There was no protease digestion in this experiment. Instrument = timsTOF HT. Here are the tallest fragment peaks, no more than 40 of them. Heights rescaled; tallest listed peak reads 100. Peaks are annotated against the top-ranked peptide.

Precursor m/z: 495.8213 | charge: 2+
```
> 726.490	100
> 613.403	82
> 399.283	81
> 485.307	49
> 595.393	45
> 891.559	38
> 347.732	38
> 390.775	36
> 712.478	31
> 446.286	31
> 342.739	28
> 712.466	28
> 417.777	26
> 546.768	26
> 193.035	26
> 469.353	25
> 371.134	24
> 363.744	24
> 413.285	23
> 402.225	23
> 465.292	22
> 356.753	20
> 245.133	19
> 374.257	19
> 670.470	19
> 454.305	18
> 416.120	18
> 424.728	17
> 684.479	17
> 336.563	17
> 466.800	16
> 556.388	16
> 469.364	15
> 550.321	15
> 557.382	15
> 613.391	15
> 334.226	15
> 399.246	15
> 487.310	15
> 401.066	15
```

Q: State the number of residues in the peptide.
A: Number of residues: 9.

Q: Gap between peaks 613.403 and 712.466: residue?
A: Peak-to-peak difference 99.063; matches valine (V), residue mass 99.068.

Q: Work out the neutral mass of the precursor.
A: It is 989.628 Da, since (m/z − 1.00728) × 2 gives that value.

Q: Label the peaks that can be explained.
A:
374.257: y6++
417.777: y7++ +S
891.559: y8+ +G
446.286: y8++
485.307: b5+
613.403: b6+ +K
712.466: b7+ +V
413.285: b8++ +I
595.393: b6-H2O+
347.732: b7-H2O++
684.479: a7+
487.310: prec-NH3++

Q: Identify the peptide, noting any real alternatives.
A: VGSKLKVIF
How sure: secure, 99%

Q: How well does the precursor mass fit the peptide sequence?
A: The calculated value is m/z 495.8210, and the resulting error is +0.7 ppm.

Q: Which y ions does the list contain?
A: y6, y7 and y8.

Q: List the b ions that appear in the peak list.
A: b5, b6, b7 and b8.

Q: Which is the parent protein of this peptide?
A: Glycogen phosphorylase, liver form (Pygl, Q9ET01), residues 637 to 645.